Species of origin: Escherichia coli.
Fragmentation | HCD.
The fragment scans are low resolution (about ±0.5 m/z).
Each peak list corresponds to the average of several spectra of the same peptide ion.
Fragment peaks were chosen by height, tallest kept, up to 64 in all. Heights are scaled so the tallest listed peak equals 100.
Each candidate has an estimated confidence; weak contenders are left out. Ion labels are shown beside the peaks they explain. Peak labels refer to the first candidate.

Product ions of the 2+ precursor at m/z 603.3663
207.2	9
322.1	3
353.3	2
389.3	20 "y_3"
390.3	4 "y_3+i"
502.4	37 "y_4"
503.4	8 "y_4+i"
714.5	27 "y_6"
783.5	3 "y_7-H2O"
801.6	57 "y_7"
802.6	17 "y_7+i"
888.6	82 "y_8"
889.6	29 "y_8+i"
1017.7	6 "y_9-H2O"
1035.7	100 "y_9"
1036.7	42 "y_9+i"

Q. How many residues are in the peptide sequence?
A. 11 residues.

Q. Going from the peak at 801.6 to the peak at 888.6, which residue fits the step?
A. Between the peaks lies a gap of 87.0, matching serine (S), for which the residue mass is 87.0.

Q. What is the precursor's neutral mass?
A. 1204.718 Da, found by subtracting 1.00728 from the m/z and multiplying the difference by 2.

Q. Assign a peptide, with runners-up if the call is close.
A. AVFSSLVLTLR (99%)